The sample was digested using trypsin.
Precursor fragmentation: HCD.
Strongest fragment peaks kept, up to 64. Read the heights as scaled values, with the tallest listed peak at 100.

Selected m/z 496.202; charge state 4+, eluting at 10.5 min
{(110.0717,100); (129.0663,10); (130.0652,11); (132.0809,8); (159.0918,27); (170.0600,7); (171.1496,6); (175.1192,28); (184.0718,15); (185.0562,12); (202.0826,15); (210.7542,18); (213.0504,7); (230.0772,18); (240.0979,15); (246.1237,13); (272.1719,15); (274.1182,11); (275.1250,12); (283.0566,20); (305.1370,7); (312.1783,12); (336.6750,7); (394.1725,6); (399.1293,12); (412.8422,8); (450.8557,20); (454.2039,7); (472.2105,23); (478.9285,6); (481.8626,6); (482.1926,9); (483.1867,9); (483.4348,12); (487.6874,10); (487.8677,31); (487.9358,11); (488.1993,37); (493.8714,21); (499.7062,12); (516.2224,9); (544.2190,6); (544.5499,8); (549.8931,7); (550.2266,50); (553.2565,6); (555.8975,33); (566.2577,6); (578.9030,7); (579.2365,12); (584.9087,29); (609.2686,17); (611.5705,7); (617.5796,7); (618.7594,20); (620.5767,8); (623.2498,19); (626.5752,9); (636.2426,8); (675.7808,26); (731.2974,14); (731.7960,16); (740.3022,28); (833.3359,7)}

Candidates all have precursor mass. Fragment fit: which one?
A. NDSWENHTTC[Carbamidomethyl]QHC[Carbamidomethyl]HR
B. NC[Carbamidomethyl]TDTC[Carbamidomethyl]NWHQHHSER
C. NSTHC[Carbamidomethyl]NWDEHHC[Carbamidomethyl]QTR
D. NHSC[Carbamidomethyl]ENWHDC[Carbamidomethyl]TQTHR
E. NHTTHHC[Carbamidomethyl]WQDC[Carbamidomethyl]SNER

It is A, NDSWENHTTC[Carbamidomethyl]QHC[Carbamidomethyl]HR. b and y ions matched to peaks: 18 for A, 2 for B, 3 for C, 3 for D and 3 for E.

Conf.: near certain
Peak identities: 110.0717 immonium H | 159.0918 immonium W | 175.1192 y1 | 202.0826 a2 | 213.0504 b2-NH3 | 230.0772 b2 | 246.1237 internal-SW-CO | 274.1182 internal-SW | 305.1370 y4²⁺ | 312.1783 y2 | 412.8422 y9³⁺ | 450.8557 y10³⁺ | 454.2039 internal-NHTT | 472.2105 y3 | 493.8714 y11³⁺ | 499.7062 y7²⁺ | 550.2266 y8²⁺ | 555.8975 y12³⁺ | 584.9087 y13³⁺ | 609.2686 y4 | 618.7594 y9²⁺ | 623.2498 y14³⁺ | 675.7808 y10²⁺ | 731.2974 y11-H2O²⁺ | 731.7960 y11-NH3²⁺ | 740.3022 y11²⁺ | 833.3359 y12²⁺